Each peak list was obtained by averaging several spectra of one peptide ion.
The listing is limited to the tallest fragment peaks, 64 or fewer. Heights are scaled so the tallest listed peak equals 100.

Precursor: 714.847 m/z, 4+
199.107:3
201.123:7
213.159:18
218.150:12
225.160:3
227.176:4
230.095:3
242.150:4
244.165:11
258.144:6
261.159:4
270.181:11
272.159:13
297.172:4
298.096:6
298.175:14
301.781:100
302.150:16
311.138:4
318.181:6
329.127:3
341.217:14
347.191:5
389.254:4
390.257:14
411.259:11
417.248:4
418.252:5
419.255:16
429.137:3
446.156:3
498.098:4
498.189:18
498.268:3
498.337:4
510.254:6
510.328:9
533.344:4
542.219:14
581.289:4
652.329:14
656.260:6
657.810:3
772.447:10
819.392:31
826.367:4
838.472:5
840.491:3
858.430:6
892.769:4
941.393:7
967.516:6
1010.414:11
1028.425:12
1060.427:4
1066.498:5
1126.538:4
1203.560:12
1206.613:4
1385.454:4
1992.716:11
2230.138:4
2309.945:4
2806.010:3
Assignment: HC(cam)LMNGLDSIGLTLQHDDAIAAYEAK
Chance of being right: 0.99
Modified residues: carbamidomethylation on C2
Formula: C122H194N34O41S2
Theoretical neutral mass: 2855.3582 Da
Matched intensity: 26%
Peaks accounted for: 218.150 -> y(2) | 347.191 -> y(3) | 510.254 -> y(4) | 581.289 -> y(5) | 652.329 -> y(6) | 1066.498 -> y(10) | 1203.560 -> y(11) | 858.430 -> y(16) 2+ | 298.096 -> b(2) | 542.219 -> b(4) | 656.260 -> b(5) | 826.367 -> b(7) | 941.393 -> b(8) | 1028.425 -> b(9) | 201.123 -> y(2)-NH3 | 1010.414 -> b(9)-H2O | 258.144 -> int(SIG) | 272.159 -> int(GLT)

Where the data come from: The biological source of the sample is Escherichia coli. Note that fragmentation was by HCD.